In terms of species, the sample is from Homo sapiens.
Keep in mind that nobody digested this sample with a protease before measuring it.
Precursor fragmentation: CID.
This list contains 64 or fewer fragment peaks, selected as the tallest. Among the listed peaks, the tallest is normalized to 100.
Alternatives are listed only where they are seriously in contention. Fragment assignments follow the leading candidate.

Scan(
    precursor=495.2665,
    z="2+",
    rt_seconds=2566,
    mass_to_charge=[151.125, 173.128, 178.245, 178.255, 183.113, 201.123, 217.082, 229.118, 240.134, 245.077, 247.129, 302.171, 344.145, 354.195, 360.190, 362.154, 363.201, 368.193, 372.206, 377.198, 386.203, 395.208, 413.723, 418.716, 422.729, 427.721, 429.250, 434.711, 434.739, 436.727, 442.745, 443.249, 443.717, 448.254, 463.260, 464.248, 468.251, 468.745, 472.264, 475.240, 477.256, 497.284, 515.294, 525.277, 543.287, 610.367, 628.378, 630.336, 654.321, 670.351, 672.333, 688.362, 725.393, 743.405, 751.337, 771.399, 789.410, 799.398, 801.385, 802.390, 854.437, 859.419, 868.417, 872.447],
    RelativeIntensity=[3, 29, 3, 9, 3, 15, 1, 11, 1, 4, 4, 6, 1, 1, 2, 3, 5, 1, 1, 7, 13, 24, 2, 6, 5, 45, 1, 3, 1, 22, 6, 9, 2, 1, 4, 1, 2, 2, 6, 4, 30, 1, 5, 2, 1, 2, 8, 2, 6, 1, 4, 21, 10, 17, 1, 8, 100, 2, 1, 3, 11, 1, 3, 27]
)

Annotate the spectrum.
173.13 a(2) | 183.11 b(2)-H2O | 201.12 b(2) | 217.08 internal DE-CO | 229.12 y(2)-H2O | 245.08 internal DE | 247.13 y(2) | 302.17 b(3) | 344.15 y(3)-H2O | 362.15 y(3) | 363.20 b(7)-H2O²⁺ | 372.21 b(7)²⁺ | 386.20 y(7)-H2O²⁺ | 395.21 y(7)²⁺ | 427.72 b(8)-H2O²⁺ | 436.73 b(8)²⁺ | 442.75 y(8)-H2O²⁺ | 475.24 y(4) | 497.28 b(5)-H2O | 515.29 b(5) | 610.37 b(6)-H2O | 628.38 b(6) | 670.35 y(6)-H2O | 688.36 y(6) | 725.39 b(7)-H2O | 743.41 b(7) | 771.40 y(7)-H2O | 789.41 y(7) | 854.44 b(8)-H2O | 872.45 b(8)

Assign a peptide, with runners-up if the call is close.
SLTGRLDEV
Conf.: 99%
Close rivals: n/a